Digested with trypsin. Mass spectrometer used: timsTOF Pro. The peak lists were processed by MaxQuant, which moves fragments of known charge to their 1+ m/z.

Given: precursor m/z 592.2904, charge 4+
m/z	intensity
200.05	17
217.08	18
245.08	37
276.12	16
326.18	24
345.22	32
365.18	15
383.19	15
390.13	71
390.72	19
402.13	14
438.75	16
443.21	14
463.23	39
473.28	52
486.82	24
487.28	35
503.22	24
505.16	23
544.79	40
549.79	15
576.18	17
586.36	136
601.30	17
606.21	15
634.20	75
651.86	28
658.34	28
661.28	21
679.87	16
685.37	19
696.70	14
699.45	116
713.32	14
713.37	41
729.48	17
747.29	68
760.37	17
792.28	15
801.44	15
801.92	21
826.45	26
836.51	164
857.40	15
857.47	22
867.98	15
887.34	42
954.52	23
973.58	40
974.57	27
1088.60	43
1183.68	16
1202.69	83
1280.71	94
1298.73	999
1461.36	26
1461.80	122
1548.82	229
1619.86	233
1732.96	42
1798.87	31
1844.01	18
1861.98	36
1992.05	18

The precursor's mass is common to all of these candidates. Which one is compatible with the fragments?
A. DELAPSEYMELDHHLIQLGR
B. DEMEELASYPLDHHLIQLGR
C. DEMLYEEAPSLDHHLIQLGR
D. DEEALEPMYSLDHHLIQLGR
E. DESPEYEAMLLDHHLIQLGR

B
Matched b and y ions by option: 10 for A, 19 for B, 10 for C, 10 for D and 10 for E.

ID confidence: 99%
Fragment assignments: a2 (217.08) | b2 (245.08) | y3 (345.22) | EME internal (390.13) | EELA internal (443.21) | PLDH internal (463.23) | y4 (473.28) | y8++ (487.28) | MEEL internal (503.22) | b4 (505.16) | y9++ (544.79) | y5 (586.36) | a5 (606.21) | b5 (634.20) | y6 (699.45) | PLDHHL internal (713.37) | b6 (747.29) | y14-H2O++ (801.44) | y14-NH3++ (801.92) | y7 (836.51) | b8-H2O (887.34) | y8 (973.58) | y9 (1088.60) | y10-H2O (1183.68) | y11-H2O (1280.71) | y11 (1298.73) | y12 (1461.80) | y13 (1548.82) | y14 (1619.86) | y15 (1732.96) | y16-H2O (1844.01) | y16 (1861.98)